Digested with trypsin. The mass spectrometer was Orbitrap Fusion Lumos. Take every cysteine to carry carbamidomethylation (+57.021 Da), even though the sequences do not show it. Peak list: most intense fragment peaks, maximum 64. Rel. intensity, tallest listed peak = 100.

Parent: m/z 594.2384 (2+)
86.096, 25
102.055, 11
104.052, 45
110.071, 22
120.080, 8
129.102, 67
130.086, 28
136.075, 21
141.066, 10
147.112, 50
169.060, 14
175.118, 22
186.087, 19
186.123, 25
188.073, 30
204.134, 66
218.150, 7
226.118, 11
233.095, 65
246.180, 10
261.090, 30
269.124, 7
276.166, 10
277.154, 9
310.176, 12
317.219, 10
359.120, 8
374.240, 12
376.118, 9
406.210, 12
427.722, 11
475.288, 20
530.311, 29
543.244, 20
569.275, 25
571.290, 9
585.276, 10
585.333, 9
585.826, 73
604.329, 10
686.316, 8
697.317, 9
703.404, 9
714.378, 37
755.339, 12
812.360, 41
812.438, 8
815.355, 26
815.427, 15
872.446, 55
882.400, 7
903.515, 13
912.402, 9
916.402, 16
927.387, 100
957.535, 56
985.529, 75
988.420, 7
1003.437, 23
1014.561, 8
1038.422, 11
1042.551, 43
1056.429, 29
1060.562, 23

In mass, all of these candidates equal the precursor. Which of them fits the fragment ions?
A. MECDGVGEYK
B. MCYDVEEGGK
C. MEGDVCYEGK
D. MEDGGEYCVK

D fits best. Series b and y, matched ions: 5 for A, 3 for B, 6 for C and 10 for D.

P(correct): 99%
Peak assignments:
927.387  y8
129.102  y1-H2O
233.095  a2
147.112  y1
104.052  immonium M
812.360  y7
261.090  b2
1056.429  y9
130.086  y1-NH3
569.275  y4
136.075  immonium Y
406.210  y3
755.339  y6
102.055  immonium E
1038.422  y9-H2O
246.180  y2
376.118  b3
359.120  internal EDGG
Likely also present: ERVTVETGLGK (2+, m/z 594.83): y2 204.134, y3 317.219, y4 374.240, y5 475.288, b5 585.333, y6 604.329, b6 714.378, b7 815.427, b8 872.446, y9 903.515, b9 985.529, b10 1042.551